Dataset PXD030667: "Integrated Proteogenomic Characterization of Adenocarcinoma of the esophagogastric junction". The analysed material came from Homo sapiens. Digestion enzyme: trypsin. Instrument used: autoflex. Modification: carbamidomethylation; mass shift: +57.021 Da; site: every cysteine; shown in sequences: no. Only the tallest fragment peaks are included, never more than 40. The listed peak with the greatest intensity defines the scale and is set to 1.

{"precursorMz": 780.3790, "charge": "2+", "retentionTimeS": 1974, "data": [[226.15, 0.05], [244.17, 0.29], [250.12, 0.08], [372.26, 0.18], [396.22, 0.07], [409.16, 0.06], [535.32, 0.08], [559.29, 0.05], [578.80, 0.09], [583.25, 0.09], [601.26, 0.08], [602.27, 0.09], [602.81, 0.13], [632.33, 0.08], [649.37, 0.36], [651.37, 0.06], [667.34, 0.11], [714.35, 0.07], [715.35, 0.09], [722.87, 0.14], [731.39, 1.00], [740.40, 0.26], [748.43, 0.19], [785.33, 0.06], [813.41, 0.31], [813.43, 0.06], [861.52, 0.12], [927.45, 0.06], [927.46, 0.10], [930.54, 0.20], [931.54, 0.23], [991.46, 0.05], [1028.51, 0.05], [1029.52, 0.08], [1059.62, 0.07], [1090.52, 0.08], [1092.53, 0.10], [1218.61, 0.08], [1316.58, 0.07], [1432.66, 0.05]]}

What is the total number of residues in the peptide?
12 residues.

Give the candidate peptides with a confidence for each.
1. [Gln->pyro-Glu]-QYEKS[Phospho]IVNYKPK (confidence 0.99)

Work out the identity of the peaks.
precursor-H3PO4^2 731.39
y5 649.37
b7-H3PO4 813.41
y2 244.17
y8-H3PO4+i 931.54
y8-H3PO4 930.54
y6 748.43
y3 372.26
y7 861.52
b8-H3PO4 927.46
y9^2 578.80
y4 535.32
b5-H3PO4 601.26
b9-H3PO4 1090.52
y5-NH3 632.33
b10-H3PO4 1218.61
b6-H3PO4 714.35
b10 1316.58
y8 1028.51
y2-H2O 226.15